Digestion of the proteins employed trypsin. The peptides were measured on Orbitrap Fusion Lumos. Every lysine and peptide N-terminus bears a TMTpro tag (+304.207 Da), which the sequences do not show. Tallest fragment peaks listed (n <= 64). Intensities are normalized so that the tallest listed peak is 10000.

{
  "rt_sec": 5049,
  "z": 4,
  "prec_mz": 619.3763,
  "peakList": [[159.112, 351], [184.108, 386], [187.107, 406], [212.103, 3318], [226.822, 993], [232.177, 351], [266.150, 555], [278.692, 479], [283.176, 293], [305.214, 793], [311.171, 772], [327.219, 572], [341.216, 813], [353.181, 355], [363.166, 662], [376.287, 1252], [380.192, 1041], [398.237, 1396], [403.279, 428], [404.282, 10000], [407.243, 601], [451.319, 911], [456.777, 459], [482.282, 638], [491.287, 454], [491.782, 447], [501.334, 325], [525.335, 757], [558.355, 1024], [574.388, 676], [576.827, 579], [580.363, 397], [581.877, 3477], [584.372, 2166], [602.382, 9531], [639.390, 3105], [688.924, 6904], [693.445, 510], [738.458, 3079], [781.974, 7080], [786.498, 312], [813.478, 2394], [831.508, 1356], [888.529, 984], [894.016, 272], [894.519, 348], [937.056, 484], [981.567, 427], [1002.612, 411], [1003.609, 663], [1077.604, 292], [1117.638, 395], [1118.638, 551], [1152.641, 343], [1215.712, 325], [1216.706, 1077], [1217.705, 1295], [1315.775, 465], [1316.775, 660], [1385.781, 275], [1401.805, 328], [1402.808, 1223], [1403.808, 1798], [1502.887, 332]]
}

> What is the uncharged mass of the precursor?
2473.476 Da [(m/z − 1.00728) × 4].

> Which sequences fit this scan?
VPTPNVSVVDLTVRLEK
Certainty: 0.99

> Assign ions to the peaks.
* 159.112 = int VS-CO
* 184.108 = int PN-CO
* 187.107 = int VS
* 212.103 = int PN
* 305.214 = tag ion
* 311.171 = int PNV
* 376.287 = a1
* 404.282 = b1
* 451.319 = y1
* 501.334 = b2
* 525.335 = y6(2+)
* 574.388 = a3
* 580.363 = y2
* 581.877 = y7(2+)
* 584.372 = b3-H2O
* 602.382 = b3
* 639.390 = y8(2+)
* 688.924 = y9(2+)
* 693.445 = y3
* 738.458 = y10(2+)
* 781.974 = y11(2+)
* 813.478 = b5
* 831.508 = y12(2+)
* 888.529 = y13(2+)
* 937.056 = y14(2+)
* 981.567 = b7-H2O

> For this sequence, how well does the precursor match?
theoretical_mz=619.3764; error=-0.2 ppm.

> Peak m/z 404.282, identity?
Peak at m/z 404.282, assigned b1: the first residue (V), charge 1+.

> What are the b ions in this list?
b1, b2, b3 and b5.

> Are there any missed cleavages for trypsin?
Yes; the enzyme missed 1, after R14.